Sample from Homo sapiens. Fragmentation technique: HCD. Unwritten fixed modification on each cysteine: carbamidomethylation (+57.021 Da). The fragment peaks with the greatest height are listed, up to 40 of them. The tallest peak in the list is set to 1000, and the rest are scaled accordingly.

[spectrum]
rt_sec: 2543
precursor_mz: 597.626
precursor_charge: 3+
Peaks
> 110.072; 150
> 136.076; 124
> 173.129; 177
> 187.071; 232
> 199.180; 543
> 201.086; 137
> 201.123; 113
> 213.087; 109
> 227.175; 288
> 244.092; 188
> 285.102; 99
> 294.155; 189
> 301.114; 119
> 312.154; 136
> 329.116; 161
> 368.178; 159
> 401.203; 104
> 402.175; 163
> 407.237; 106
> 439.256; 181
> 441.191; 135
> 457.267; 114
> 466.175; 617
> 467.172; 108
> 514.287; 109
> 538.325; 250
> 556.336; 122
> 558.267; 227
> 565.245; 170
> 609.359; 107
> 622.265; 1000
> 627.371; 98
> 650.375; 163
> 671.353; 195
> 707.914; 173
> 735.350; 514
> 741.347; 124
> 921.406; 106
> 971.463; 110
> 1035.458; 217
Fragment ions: 329.116 -> y2+ +M[Oxidation]Y; 466.175 -> y3+ +H; 565.245 -> y4+ +V; 622.265 -> y5+ +G; 735.350 -> y6+ +L; 368.178 -> y6++; 921.406 -> y8+ +GE; 1035.458 -> y10+ +GG; 227.175 -> b2+ +II; 457.267 -> b4+ +ET; 556.336 -> b5+ +V; 627.371 -> b6+ +A; 402.175 -> y3-CH4SO+; 558.267 -> y5-CH4SO+; 671.353 -> y6-CH4SO+; 971.463 -> y10-CH4SO+; 439.256 -> b4-H2O+; 538.325 -> b5-H2O+; 609.359 -> b6-H2O+; 199.180 -> a2+; 173.129 -> int. TV-CO; 187.071 -> int. EG; 201.086 -> int. AE; 201.123 -> int. TV; 244.092 -> int. EGG; 285.102 -> int. HM[Oxidation]; 294.155 -> int. GVH; 301.114 -> int. EGGG; 401.203 -> int. ETVA; 407.237 -> int. LGVH; 441.191 -> int. GVHM[Oxidation]; 110.072 -> H immonium; 136.076 -> Y immonium
Sequence: IIETVAEGGGELGVHM[Oxidation]Y (confidence 0.99)
Chemical formula: C78H123N19O27S
Bond coverage: 11 of 16
Source protein: Ubiquitin-like-conjugating enzyme ATG3 (ATG3, Q9NT62)